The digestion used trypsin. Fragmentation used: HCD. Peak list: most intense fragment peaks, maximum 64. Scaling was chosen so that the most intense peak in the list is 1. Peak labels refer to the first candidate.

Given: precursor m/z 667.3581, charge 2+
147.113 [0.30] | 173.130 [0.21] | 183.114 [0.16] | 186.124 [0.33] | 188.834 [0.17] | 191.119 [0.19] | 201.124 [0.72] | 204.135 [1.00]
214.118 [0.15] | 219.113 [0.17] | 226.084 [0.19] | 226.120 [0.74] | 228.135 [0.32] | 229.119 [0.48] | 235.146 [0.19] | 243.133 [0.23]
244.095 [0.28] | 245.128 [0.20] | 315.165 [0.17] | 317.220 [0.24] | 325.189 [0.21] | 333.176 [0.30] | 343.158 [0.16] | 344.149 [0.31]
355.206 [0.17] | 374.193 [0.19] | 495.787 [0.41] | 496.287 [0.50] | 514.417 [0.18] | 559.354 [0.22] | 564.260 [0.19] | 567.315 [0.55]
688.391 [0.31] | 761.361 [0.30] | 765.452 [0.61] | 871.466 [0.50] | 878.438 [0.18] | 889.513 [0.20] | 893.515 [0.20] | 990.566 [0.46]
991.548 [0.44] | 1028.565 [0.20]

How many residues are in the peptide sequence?
Residues: 12.

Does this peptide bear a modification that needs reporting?
Negative.

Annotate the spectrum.
147.113 [y(1)], 186.124 [y(2)-H2O], 201.124 [a(2)], 204.135 [y(2)], 226.120 [PQ internal], 228.135 [QV internal], 229.119 [b(2)], 317.220 [y(3)], 325.189 [PQV internal], 344.149 [b(3)], 495.787 [y(9)(2+)], 496.287 [y(9)(2+) iso1], 567.315 [y(5)], 765.452 [y(7)], 893.515 [y(8)], 990.566 [y(9)]

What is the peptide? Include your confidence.
1. LDDPQVVSYLGK (prob. 0.99)

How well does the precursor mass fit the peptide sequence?
Taking 667.3535 as the calculated m/z, the error equals +6.8 ppm.